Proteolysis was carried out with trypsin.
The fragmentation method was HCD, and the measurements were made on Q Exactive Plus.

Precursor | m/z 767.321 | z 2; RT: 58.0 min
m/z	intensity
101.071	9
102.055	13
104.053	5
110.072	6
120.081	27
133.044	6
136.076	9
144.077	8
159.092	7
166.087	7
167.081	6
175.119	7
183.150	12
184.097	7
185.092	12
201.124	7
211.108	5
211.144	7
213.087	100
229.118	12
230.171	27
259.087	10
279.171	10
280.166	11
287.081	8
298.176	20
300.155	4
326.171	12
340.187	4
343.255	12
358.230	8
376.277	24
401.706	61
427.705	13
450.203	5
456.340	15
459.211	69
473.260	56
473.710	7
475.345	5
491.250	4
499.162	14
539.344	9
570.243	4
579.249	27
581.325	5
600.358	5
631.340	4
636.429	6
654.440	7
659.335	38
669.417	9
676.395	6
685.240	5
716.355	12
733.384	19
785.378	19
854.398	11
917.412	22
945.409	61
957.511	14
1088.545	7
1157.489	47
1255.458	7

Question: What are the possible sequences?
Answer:
#1 [TMT6plex]-QDWGS[Phospho]C[Carbamidomethyl]PDIF | 99%

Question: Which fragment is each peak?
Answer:
  101.071 immonium Q
  120.081 immonium F
  133.044 immonium C(cam)
  159.092 immonium W
  166.087 y1
  230.171 cleaved tag
  279.171 y2
  326.171 int PDI
  358.230 b1
  473.260 b2
  491.250 y4
  631.340 a3
  659.335 b3
  716.355 b4
  785.378 b5-H3PO4
  945.409 b6-H3PO4
  1157.489 b8-H3PO4
  1255.458 b8

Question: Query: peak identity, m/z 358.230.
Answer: What appears at m/z 358.230 is b1, namely the first residue (Q), charge 1+.